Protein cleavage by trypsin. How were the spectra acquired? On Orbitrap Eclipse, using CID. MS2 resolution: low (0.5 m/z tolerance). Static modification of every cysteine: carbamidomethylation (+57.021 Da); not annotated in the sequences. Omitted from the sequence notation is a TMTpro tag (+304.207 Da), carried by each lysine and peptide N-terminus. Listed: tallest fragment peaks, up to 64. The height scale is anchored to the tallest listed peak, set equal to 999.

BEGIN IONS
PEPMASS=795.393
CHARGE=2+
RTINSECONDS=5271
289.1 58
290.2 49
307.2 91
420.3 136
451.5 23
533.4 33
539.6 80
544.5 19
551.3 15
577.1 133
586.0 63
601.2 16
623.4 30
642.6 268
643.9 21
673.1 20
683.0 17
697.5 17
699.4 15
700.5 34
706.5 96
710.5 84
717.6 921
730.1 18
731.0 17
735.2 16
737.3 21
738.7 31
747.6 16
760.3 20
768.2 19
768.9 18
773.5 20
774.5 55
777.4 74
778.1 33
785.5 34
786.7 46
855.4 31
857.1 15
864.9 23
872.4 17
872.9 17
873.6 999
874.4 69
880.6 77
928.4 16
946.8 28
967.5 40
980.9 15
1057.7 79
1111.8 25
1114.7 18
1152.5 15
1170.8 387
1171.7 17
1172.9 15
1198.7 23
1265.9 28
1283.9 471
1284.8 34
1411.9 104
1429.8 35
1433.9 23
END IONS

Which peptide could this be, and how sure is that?
1. SSGSSYPSLLQC (99%)

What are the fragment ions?
307.2 = y2 | 420.3 = y3 | 451.5 = a2 | 533.4 = y4 | 623.4 = b4 | 700.5 = y6-NH3 | 710.5 = b5 | 717.6 = y6 | 786.7 = p-H2O(2+) | 855.4 = b6-H2O | 873.6 = b6 | 874.4 = b6 iso1 | 880.6 = y7 | 967.5 = y8 | 1057.7 = b8 | 1170.8 = b9 | 1171.7 = b9 iso1 | 1198.7 = y11 | 1265.9 = b10-H2O | 1283.9 = b10 | 1284.8 = b10 iso1 | 1411.9 = b11

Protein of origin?
Trypsin (P00761, Sus scrofa), residues 134 to 145.

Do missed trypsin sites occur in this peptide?
No, none.

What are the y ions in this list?
y2, y3, y4, y6, y7, y8 and y11.

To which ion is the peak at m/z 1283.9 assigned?
m/z 1283.9 is labelled b10, which refers to the first 10 residues (SSGSSYPSLL), charge 1+.